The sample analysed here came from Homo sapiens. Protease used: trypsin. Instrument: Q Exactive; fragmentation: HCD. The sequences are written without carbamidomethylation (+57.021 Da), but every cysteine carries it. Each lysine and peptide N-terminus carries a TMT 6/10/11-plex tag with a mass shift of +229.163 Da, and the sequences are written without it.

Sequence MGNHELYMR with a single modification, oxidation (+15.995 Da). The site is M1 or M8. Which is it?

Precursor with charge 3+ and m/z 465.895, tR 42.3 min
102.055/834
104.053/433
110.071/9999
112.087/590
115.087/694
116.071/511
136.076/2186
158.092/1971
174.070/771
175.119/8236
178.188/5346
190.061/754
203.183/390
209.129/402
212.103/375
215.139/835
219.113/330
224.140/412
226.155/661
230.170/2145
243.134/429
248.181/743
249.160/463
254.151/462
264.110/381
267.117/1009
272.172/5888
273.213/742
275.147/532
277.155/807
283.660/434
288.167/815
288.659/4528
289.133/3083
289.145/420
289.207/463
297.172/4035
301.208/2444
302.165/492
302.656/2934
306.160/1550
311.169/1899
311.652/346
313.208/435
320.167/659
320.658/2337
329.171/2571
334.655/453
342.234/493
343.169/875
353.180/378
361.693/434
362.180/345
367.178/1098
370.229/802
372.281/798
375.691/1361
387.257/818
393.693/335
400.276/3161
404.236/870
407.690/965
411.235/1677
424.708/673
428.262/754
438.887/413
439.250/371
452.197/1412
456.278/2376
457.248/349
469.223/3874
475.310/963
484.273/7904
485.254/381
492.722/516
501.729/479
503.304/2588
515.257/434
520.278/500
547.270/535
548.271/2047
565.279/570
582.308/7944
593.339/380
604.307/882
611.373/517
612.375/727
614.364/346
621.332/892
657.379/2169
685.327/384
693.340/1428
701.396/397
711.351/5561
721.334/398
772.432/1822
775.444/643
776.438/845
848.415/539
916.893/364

The assignment to M1 agrees with y3 at 469.223, y4 at 582.308 and y5 at 711.351, while the assignment to M8 does not. Result: site M1, M(ox)GNHELYMR.

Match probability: 99%
Matched peaks:
- y1, 175.119
- y2, 306.160
- y3, 469.223
- y4, 582.308
- y5, 711.351
- y6, 848.415
- y6++, 424.708
- b3, 548.271
- b4, 685.327
- b4++, 343.169
- b5++, 407.690
- y1-NH3, 158.092
- y2-NH3, 289.133
- y3-NH3, 452.197
- y4-NH3, 565.279
- y5-H2O, 693.340
- y8-NH3++, 501.729
- b2-CH4SO, 370.229
- b3-CH4SO, 484.273
- b4-CH4SO, 621.332
- b4-NH3++, 334.655
- a3, 520.278
- immonium E, 102.055
- immonium M, 104.053
- immonium H, 110.071
- immonium R-NH3, 112.087
- immonium Y, 136.076
- cleaved tag, 230.170